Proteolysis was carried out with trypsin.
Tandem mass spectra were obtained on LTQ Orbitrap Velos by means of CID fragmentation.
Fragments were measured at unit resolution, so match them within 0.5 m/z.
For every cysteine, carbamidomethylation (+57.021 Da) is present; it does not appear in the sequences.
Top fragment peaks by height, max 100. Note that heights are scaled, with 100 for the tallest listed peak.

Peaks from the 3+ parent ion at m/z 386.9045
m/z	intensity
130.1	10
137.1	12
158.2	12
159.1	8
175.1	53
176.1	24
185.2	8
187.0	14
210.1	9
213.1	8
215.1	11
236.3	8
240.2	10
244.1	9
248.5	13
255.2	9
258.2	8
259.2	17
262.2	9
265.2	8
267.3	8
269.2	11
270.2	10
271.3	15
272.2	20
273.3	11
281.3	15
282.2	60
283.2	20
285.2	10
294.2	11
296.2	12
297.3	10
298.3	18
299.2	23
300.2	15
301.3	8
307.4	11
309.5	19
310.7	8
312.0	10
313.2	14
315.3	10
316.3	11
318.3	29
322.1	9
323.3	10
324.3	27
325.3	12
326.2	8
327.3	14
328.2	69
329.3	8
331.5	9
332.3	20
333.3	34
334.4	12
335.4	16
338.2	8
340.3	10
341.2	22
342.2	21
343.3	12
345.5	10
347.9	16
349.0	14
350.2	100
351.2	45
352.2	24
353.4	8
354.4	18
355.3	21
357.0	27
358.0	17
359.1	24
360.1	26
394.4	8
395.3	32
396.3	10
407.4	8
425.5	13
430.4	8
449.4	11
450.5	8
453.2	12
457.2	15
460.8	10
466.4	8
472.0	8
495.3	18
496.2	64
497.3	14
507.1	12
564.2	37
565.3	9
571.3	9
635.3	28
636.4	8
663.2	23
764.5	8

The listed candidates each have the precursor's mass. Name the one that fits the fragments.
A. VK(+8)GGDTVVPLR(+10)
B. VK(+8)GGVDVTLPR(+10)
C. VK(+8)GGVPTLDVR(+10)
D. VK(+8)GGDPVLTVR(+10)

B, peptide VK(+8)GGVDVTLPR(+10).

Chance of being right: 99%
Peak assignments:
y1 +R(+10) 185.2
y2 +P 282.2
y3 +L 395.3
y4 +T 496.2
y5++ +V 298.3
b2 +VK(+8) 236.3
b4 +GG 350.2
b5 +V 449.4
b6 +D 564.2
b7 +V 663.2
b8 +T 764.5
b9-H2O++ 430.4
a3 or y2-NH3 265.2
b7++ or b4-H2O 332.3
y3 iso1 396.3
y4 iso1 497.3
b6 iso1 565.3